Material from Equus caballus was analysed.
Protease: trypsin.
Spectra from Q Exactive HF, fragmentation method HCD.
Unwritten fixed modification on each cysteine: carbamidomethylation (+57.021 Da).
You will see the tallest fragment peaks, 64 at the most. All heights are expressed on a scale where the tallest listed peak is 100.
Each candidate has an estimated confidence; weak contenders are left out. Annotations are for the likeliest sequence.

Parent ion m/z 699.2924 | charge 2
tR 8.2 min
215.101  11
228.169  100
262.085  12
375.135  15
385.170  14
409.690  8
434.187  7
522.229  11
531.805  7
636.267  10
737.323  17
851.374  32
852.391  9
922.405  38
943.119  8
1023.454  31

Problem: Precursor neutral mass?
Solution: 1396.570 Da, found by subtracting 1.00728 from the m/z and multiplying the difference by 2.

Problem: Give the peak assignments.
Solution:
522.229	y4
636.267	y5 +N
737.323	y6 +T
851.374	y7 +N
922.405	y8 +A
1023.454	y9 +T
215.101	b2 +VD
375.135	b3 +C
262.085	CT internal

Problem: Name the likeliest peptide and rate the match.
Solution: VDCTANTNTCNK
Conf.: 0.99
Not ruled out: none close

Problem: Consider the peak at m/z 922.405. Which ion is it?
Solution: Identity of m/z 922.405: y8 - the last 8 residues (ANTNTCNK), charge 1+.

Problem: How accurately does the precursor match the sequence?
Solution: Calculation gives m/z 699.2928, hence an error of -0.6 ppm.

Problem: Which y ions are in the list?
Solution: y4, y5, y6, y7, y8 and y9.